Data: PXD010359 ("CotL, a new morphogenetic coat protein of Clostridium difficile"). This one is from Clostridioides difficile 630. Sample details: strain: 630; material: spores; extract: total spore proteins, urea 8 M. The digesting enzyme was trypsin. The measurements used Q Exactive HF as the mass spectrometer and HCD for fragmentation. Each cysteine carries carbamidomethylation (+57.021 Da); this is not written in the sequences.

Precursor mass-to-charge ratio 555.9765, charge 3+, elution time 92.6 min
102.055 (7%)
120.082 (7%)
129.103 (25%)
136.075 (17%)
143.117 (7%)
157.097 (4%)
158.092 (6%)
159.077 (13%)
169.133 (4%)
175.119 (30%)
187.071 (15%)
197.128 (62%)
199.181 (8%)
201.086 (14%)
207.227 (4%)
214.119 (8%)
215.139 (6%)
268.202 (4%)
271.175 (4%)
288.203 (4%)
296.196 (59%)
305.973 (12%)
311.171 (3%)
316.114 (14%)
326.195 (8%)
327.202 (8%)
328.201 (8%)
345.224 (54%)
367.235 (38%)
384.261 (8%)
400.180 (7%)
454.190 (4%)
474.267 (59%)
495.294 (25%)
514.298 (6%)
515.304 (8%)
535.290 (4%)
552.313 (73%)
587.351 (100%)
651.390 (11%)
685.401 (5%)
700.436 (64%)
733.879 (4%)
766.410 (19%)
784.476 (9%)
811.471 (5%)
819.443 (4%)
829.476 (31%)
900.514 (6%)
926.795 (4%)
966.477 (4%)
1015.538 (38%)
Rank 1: [Delta:H(2)C(2)]-IGVAQGVDAEIIEGLR [0.90]
Modified residues: an acetaldehyde adduct on the N-terminus
Error: -1.2 ppm
Share of listed intensity explained: 84%
Bonds covered: 14 of 15
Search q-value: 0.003
Observed mass: 1664.908 Da
Order taken from the database: I1-G2
Interpreted peaks:
| m/z | ion |
|---|---|
| 587.351 | y5 |
| 552.313 | b6 |
| 700.436 | y6 |
| 197.128 | b2 |
| 296.196 | b3 |
| 474.267 | y4 |
| 345.224 | y3 |
| 1015.538 | y9 |
| 367.235 | b4 |
| 829.476 | y7 |
| 175.119 | y1 |
| 129.103 | int GV-CO |
| 495.294 | b5 |
| 766.410 | b8 |
| 187.071 | int DA |
| 201.086 | int AE |
| 316.114 | int DAE |
| 159.077 | int DA-CO |
| 328.201 | y3-NH3 |
| 102.055 | imm E |
| 400.180 | int QGVD |
| 900.514 | y8 |
| 158.092 | y1-NH3 |
| 811.471 | y7-H2O |
| 169.133 | a2 |
| 271.175 | y2-NH3 |
| 288.203 | y2 |
| 157.097 | int GV |
| 268.202 | a3 |
| 819.443 | b9-H2O |
| 535.290 | b6-NH3 |